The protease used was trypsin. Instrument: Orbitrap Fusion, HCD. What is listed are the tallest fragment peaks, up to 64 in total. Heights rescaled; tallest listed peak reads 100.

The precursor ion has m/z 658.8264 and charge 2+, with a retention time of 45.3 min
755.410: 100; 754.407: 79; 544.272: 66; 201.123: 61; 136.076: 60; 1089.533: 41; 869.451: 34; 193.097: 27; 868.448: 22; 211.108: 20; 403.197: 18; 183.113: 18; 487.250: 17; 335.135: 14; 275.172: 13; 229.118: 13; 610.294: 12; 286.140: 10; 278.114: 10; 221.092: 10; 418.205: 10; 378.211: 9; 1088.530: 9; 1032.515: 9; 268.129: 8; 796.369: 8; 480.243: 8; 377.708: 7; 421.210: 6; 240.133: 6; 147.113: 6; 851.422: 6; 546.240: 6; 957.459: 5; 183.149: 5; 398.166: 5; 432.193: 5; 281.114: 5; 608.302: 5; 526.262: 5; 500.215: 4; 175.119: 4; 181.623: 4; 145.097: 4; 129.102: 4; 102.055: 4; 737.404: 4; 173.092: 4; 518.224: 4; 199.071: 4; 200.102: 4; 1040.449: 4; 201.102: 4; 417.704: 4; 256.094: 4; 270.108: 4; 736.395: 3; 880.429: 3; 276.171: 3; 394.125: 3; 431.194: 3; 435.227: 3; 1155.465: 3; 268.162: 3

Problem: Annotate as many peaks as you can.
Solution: 147.113 = y1 | 275.172 = y3 | 487.250 = y5 | 544.272 = y6 | 754.407 = y8 | 377.708 = y8++ | 868.448 = y9 | 1088.530 = y11 | 229.118 = b2 | 286.140 = b3 | 129.102 = y1-H2O | 526.262 = y6-H2O | 736.395 = y8-H2O | 851.422 = y9-NH3 | 211.108 = b2-H2O | 268.129 = b3-H2O | 431.194 = b4-H2O | 102.055 = a1 | 201.123 = a2 | 193.097 = int GY-CO | 221.092 = int GY | 270.108 = int GPD | 278.114 = int YN | 335.135 = int GYN | 480.243 = int PIGPD | 136.076 = imm(Y)

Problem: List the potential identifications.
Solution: EVGYNPIGPDGAK, 0.99

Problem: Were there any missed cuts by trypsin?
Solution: Zero missed sites.

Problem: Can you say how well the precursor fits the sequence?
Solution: The expected m/z is 658.8277, making the error -2.0 ppm.